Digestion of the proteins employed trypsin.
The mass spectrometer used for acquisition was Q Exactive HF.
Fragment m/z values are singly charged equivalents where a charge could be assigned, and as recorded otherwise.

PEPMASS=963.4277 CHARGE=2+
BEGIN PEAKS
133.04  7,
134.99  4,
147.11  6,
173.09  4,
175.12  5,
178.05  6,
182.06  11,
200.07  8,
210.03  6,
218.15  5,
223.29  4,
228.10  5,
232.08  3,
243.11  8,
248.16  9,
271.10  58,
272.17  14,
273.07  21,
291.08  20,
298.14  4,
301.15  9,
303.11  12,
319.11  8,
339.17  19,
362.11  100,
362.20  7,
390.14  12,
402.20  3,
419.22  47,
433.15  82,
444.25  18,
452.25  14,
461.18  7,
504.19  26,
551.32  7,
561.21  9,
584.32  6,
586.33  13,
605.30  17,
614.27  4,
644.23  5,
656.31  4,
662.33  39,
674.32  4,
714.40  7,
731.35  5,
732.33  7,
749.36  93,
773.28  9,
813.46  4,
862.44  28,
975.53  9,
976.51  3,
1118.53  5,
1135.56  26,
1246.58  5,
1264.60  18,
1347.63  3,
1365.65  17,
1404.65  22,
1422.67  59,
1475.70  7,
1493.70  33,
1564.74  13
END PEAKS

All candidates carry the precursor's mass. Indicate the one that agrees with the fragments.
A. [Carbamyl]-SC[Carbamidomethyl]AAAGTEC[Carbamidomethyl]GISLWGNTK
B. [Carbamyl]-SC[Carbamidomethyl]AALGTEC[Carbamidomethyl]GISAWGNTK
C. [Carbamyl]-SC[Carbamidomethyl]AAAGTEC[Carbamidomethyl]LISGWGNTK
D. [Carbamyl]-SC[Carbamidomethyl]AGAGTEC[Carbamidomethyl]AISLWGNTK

C; [Carbamyl]-SC[Carbamidomethyl]AAAGTEC[Carbamidomethyl]LISGWGNTK. Per candidate, the matched b and y ions number 17 for A, 10 for B, 20 for C and 8 for D.

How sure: highly likely, 90%
Matched peaks: immonium C(cam) 133.04, y_1 147.11, int C[Carbamidomethyl]A 232.08, y_2 248.16, b_2-H2O 273.07, b_2 291.08, int AAGT 301.15, int C[Carbamidomethyl]AA 303.11, b_3 362.11, y_3 362.20, y_4-NH3 402.20, y_4 419.22, b_4 433.15, b_5 504.19, b_6 561.21, y_5 605.30, y_6 662.33, y_12-H2O(2+) 674.32, y_7-H2O 731.35, y_7-NH3 732.33, y_7 749.36, b_8-H2O 773.28, y_8 862.44, y_9 975.53, y_10-NH3 1118.53, y_10 1135.56, y_11-H2O 1246.58, y_11 1264.60, y_12-H2O 1347.63, y_12 1365.65, y_13-H2O 1404.65, y_13 1422.67, y_14-H2O 1475.70, y_14 1493.70, y_15 1564.74